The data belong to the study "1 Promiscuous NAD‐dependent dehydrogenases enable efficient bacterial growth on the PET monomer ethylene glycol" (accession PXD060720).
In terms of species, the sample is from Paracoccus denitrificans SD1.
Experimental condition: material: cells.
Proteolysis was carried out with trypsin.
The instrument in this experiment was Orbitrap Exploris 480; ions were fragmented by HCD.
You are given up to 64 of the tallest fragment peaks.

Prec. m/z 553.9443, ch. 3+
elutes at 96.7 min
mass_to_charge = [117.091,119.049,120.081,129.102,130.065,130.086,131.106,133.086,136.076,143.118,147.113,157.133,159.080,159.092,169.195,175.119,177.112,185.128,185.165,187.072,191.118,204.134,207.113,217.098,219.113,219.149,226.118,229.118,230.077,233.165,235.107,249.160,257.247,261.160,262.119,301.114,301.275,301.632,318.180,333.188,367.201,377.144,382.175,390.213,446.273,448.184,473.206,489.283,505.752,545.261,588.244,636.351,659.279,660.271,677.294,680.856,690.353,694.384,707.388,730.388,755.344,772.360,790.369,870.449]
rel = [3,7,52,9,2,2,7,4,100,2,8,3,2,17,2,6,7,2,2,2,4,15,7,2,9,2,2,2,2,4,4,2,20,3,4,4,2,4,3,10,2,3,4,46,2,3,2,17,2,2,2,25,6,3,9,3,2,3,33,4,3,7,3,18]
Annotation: 147.113: y1; 204.134: y2; 390.213: y3; 489.283: y4; 636.351: y5; 707.388: y6; 870.449: y7; 262.119: b2; 377.144: b3; 448.184: b4; 677.294: b7; 790.369: b8; 129.102: y1-H2O; 130.086: y1-NH3; 659.279: b7-H2O; 772.360: b8-H2O; 187.072: int DA; 191.118: int AF-CO; 207.113: int YA-CO; 219.113: int AF; 230.077: int ND; 235.107: int YA; 301.114: int NDA; 318.180: int AFV; 382.175: int YAF; 120.081: immonium F; 136.076: immonium Y; 159.092: immonium W
Sequence: FNDAATGLYAFVWGK (0.99)
PTMs: none
Chemical formula: C80H110N18O21
Calculated mass: 1658.8093 Da
Explained intensity: 76%
Taxon: Paracoccus denitrificans
Precursor neutral mass: 1658.811 Da
Stretches of unproven order: F1-N2, A5-G7